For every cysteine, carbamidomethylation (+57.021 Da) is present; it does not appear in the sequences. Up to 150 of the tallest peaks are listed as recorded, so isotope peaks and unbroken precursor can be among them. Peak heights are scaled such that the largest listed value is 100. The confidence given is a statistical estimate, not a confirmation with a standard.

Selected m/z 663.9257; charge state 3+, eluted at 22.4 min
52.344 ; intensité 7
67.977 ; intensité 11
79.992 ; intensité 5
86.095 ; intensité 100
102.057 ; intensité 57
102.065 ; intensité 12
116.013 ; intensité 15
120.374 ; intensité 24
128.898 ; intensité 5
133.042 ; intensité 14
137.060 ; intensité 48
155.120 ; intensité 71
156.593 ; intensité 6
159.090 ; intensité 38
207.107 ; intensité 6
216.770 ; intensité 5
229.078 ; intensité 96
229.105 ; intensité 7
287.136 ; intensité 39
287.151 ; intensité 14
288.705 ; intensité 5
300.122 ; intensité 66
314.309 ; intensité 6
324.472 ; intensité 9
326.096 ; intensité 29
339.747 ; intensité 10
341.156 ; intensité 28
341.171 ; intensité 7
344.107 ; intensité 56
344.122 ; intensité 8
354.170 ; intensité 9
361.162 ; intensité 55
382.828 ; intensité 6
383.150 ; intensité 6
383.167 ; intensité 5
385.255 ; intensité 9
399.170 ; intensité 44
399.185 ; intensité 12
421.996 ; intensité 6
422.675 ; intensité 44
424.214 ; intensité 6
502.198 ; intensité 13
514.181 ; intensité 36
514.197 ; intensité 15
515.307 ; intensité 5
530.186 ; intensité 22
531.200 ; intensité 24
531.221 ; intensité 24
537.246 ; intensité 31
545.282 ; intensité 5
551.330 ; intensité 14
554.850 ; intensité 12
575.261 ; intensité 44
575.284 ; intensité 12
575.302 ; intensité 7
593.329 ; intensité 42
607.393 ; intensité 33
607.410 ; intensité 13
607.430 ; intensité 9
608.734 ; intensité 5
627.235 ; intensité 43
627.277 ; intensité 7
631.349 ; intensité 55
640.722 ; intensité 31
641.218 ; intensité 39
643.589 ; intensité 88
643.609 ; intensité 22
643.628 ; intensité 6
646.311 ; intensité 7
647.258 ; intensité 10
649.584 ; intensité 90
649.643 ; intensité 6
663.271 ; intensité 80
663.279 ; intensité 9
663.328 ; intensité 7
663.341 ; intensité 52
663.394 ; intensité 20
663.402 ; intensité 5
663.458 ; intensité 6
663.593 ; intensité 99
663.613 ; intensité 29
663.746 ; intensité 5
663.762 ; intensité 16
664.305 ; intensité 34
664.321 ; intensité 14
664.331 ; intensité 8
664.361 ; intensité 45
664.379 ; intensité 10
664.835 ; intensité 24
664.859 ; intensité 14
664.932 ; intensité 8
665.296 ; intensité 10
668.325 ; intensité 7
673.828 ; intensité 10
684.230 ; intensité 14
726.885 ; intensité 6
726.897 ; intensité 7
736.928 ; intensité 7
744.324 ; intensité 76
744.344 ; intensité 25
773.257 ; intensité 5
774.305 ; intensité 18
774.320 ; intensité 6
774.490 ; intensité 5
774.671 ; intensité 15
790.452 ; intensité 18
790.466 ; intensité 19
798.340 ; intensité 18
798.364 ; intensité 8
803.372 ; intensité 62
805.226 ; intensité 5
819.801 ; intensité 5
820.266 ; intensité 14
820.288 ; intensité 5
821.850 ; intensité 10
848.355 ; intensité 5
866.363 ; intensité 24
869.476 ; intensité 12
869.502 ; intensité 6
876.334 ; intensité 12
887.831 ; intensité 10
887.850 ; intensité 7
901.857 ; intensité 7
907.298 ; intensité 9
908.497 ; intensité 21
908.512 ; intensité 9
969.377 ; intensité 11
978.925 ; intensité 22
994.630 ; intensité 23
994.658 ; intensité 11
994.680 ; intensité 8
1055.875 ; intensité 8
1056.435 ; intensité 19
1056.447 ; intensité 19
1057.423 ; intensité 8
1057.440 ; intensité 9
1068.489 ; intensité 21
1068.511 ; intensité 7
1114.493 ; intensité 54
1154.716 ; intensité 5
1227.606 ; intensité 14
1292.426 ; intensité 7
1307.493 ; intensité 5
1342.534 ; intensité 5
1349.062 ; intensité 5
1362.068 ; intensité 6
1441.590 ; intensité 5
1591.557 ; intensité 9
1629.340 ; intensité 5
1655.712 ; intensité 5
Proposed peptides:
1) (+26.02)-DSDWPFCSDEDWNYK: 0.40
Precursor neutral mass: 1988.755 Da
Peaks accounted for: b2 = 229.08, b3 = 344.11, b5 = 627.24, immonium W = 159.09, b3-H2O = 326.10, b4 = 530.19, y8 = 1056.44, b6 = 774.31, immonium C(cam) = 133.04, y7 = 969.38, y8 isotope = 1057.44, y3 = 424.21, y9++ = 608.73

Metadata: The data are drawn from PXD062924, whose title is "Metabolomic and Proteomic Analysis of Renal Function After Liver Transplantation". The sample is from Homo sapiens. Recorded for this sample: run type: pooled QC; method: iterative MS/MS, 8 µl injection, HSA/immunoglobulin depleted. The digestion used trypsin. The fragments were produced by CID.